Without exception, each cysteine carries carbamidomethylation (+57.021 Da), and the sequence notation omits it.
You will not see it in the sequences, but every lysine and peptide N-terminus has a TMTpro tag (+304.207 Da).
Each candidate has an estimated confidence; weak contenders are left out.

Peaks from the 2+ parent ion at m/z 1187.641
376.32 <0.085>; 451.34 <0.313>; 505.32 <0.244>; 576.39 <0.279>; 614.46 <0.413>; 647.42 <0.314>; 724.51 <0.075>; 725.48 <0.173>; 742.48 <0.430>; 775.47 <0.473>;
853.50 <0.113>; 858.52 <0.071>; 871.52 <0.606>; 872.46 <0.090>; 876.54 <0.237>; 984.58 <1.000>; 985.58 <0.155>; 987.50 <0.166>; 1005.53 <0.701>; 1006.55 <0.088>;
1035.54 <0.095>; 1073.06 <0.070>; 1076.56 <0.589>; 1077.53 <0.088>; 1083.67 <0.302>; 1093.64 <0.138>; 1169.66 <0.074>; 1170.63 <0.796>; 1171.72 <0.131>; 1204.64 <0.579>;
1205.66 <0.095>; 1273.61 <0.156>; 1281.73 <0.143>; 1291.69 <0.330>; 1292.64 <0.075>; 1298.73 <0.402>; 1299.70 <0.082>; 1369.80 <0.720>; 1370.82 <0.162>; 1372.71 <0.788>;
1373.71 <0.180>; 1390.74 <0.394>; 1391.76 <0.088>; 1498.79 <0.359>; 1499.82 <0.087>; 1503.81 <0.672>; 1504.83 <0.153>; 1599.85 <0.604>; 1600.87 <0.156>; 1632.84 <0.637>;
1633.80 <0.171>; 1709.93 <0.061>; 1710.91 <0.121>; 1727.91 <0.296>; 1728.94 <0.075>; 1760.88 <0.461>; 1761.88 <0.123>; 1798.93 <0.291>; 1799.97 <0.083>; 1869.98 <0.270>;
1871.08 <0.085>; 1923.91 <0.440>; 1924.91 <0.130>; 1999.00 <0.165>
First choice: AEAAQTEAQSVLEQYK
Probability: 99%
Modified residues: only the fixed ones | Calculated mass: 2373.2673 Da | Explained intensity: 97% | Bond coverage: 15 of 15 | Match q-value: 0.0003 | Observed mass: 2373.267 Da | Order not shown by the fragments: none
Peaks accounted for:
b1: 376.32
y1: 451.34
b2: 505.32
b3: 576.39
y2: 614.46
b4: 647.42
y3-H2O: 724.51
y3-NH3: 725.48
y3: 742.48
b5: 775.47
y4-H2O: 853.50
b6-H2O: 858.52
y4: 871.52
y4 M+1: 872.46
b6: 876.54
y5: 984.58
y5 M+1: 985.58
b7-H2O: 987.50
b7: 1005.53
b7 M+1: 1006.55
b8: 1076.56
b8 M+1: 1077.53
y6: 1083.67
y7: 1170.63
y7 M+1: 1171.72
b9: 1204.64
b9 M+1: 1205.66
b10-H2O: 1273.61
y8-NH3: 1281.73
b10: 1291.69
b10 M+1: 1292.64
y8: 1298.73
y8 M+1: 1299.70
y9: 1369.80
y9 M+1: 1370.82
b11-H2O: 1372.71
b11: 1390.74
b11 M+1: 1391.76
y10: 1498.79
y10 M+1: 1499.82
b12: 1503.81
b12 M+1: 1504.83
y11: 1599.85
y11 M+1: 1600.87
b13: 1632.84
b13 M+1: 1633.80
y12-H2O: 1709.93
y12-NH3: 1710.91
y12: 1727.91
y12 M+1: 1728.94
b14: 1760.88
b14 M+1: 1761.88
y13: 1798.93
y13 M+1: 1799.97
y14: 1869.98
y14 M+1: 1871.08
b15: 1923.91
b15 M+1: 1924.91
y15: 1999.00

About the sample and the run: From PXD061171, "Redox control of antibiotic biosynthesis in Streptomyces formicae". This one is from Streptomyces formicae. Sample conditions: material: whole-cell biomass; medium: SFM agar; time: 5 days growth. Proteins were digested with trypsin. The instrument was Orbitrap Eclipse, and the fragmentation method was CID. Expect fragment mass errors of up to 0.5 m/z.